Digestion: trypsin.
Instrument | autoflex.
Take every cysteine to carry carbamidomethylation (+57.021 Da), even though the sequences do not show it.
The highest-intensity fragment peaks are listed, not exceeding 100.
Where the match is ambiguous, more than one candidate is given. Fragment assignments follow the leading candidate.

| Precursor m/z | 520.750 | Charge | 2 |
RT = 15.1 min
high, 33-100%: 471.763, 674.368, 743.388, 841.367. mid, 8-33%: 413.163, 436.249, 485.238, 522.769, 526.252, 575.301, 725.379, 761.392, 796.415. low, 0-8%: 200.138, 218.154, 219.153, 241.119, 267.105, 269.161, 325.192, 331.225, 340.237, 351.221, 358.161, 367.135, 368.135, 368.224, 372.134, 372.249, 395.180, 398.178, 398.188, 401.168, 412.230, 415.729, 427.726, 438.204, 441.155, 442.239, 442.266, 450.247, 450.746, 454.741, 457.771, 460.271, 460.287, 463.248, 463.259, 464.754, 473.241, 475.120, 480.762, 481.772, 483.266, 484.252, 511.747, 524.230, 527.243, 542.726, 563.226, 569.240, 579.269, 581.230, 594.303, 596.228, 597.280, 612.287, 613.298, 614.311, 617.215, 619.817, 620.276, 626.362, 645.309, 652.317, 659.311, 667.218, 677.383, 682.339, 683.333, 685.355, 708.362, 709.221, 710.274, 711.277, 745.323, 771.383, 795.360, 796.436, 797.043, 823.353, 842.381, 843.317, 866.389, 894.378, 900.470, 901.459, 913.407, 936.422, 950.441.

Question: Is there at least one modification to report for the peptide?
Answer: Yes, the following: phosphorylation on S3.

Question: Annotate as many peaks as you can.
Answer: 743.388 y7-H3PO4, 841.367 y7, 471.763 precursor-H3PO4²⁺, 674.368 y6, 575.301 y5, 725.379 b7-H3PO4, 485.238 y8²⁺, 796.415 b8-H3PO4, 436.249 y8-H3PO4²⁺, 795.360 a7, 460.271 y4, 511.747 precursor-H2O²⁺, 269.161 b3-H3PO4, 710.274 b6, 563.226 b5-H2O, 200.138 b2, 581.230 b5, 358.161 internal DEI, 823.353 b7, 442.266 y4-H2O, 367.135 b3, 368.224 b4-H3PO4

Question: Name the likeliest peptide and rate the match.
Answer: AKS(+79.97)VDEIAK, 99%

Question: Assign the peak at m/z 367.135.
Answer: At m/z 367.135 the ion is b3, which denotes the first 3 residues (AKS), charge 1+.

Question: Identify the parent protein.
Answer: Protein FAM83G (FAM83G, A6ND36), residues 354 to 362.